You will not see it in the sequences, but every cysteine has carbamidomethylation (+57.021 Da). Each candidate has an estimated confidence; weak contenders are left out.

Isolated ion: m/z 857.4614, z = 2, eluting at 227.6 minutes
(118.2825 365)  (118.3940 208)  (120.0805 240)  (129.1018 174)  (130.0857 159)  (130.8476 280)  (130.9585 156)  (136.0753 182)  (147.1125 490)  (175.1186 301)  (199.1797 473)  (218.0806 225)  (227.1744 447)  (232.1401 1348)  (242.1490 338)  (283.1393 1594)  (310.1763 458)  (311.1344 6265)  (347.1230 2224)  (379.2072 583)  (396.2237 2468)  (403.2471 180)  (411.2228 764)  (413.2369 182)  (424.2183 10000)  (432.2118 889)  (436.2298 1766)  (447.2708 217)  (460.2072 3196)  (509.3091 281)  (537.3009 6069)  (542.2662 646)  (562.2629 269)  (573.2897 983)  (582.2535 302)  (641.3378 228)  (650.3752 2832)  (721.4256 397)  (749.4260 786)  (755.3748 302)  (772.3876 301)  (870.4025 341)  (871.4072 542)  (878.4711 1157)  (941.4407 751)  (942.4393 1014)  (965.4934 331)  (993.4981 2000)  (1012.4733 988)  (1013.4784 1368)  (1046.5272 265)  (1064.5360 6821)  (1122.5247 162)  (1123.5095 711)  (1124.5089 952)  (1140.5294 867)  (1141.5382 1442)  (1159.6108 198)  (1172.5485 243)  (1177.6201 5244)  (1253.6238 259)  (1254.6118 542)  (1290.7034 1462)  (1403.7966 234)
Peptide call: [Gln->pyro-Glu]-QAGALLIADEVLTGFGR
Conf.: 0.99
Modified residues: cyclisation to pyroglutamate on the N-terminus; Elemental formula: C77H124N20O24; Calculated mass: 1712.9097 Da; Precursor error: -0.9 ppm; Intensity explained: 66%; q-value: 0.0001; Precursor neutral mass: 1712.908 Da
Fragment annotation: Imm-F 120.08 | y1 175.12 | LL-CO internal 199.18 | LL internal 227.17 | y2 232.14 | GAL internal 242.15 | a4 283.14 | b4 311.13 | y3 379.21 | a5 396.22 | LIAD internal 413.24 | b5 424.22 | y4 436.23 | a6 509.31 | b6 537.30 | b8 721.43 | y7 749.43 | y8 878.47 | b10 965.49 | y9 993.50 | y10-H2O 1046.53 | y10 1064.54 | y11-H2O 1159.61 | y11 1177.62 | y12 1290.70 | y13 1403.80

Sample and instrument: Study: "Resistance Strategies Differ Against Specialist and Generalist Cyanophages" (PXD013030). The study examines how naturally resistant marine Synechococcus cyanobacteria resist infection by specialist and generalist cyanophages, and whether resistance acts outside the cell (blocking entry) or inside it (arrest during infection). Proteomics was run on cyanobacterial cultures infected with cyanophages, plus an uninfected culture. Experimental condition: organism: Synechococcus; treatment: cyanophage infection. Protease used: trypsin. Mass spectrometer: Q Exactive. Fragmentation method: HCD.